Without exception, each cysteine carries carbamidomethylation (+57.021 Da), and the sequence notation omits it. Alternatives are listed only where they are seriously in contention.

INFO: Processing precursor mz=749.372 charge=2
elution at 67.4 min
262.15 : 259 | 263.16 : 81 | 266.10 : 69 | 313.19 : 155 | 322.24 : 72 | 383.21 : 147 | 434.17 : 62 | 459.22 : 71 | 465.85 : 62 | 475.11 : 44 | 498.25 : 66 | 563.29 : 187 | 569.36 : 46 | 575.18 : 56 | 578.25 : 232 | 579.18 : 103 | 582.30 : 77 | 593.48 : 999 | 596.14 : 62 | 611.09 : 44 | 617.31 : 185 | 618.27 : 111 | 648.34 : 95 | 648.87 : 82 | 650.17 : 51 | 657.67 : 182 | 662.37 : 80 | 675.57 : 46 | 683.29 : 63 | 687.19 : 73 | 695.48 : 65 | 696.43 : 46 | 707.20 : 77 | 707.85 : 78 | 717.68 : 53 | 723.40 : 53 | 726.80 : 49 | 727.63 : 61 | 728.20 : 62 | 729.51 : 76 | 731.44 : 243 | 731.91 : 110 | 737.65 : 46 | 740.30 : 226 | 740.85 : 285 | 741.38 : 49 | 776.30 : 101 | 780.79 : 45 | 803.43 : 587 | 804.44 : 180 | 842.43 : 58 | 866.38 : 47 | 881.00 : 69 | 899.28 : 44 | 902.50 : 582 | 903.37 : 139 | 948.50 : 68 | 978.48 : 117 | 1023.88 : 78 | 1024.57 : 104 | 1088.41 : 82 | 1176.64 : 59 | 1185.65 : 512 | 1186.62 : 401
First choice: (fo)-GVQPSVVGEGTHFR, probability 80%
Observed mass: 1496.729 Da
Fragment annotation: 313.19 -> b3 | 322.24 -> y2 | 459.22 -> y3 | 578.25 -> b6-H2O | 579.18 -> b6-H2O isotope | 593.48 -> y11 2+ | 617.31 -> y5 | 648.34 -> y12-H2O 2+ | 657.67 -> y12 2+ | 662.37 -> b13 2+ | 695.48 -> b7 | 740.30 -> precursor-H2O 2+ | 803.43 -> y7 | 804.44 -> y7 isotope | 902.50 -> y8 | 903.37 -> y8 isotope | 1176.64 -> b12 | 1185.65 -> y11 | 1186.62 -> y11 isotope

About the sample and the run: Material from Prymnesium parvum was analysed. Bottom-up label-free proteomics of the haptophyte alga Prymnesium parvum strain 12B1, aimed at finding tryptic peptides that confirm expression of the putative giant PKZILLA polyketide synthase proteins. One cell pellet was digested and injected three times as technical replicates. Protease: trypsin. Fragmentation: CID; instrument: Orbitrap Fusion. Fragment m/z values are accurate only to about 0.5.